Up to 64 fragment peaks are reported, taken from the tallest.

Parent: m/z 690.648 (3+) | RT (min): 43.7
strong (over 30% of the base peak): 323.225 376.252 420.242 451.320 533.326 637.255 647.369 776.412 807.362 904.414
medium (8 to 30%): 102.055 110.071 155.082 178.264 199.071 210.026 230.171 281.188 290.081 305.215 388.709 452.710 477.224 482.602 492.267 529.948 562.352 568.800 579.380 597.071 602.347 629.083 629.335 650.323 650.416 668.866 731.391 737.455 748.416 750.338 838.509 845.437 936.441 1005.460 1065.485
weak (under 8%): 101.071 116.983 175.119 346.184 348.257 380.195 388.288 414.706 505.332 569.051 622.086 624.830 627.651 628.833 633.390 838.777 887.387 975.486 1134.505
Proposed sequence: [TMTpro]-DINEC[Carbamidomethyl]ETPGIC[Carbamidomethyl]MNGR (prob. 90%)
PTMs: a TMTpro tag on the N-terminus, carbamidomethylation on C5 and carbamidomethylation on C11; Formula: C76[13C]7H137N23[15N]2O30S3; Calculated mass: 2068.9301 Da; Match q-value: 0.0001; From protein: Fibrillin-1 (Fbn1, Q61554); Residues: 615-629; Taxon: Mus musculus; Precursor neutral mass: 2068.922 Da
Identified fragments: 175.119 [y1]; 346.184 [y3]; 477.224 [y4]; 637.255 [y5]; 750.338 [y6]; 807.362 [y7]; 904.414 [y8]; 452.710 [y8 2+]; 1005.460 [y9]; 1134.505 [y10]; 420.242 [b1]; 533.326 [b2]; 647.369 [b3]; 776.412 [b4]; 936.441 [b5]; 1065.485 [b6]; 887.387 [y8-NH3]; 505.332 [a2]; 748.416 [a4]; 155.082 [internal-PG]; 290.081 [internal-EC[Carbamidomethyl]]; 102.055 [Imm-E]; 305.215 [whole tag]

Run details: Sample: Mus musculus. Conditions of this sample: material: heart. Digestion of the proteins employed trypsin. Instrument = Orbitrap Fusion Lumos; fragmentation = HCD.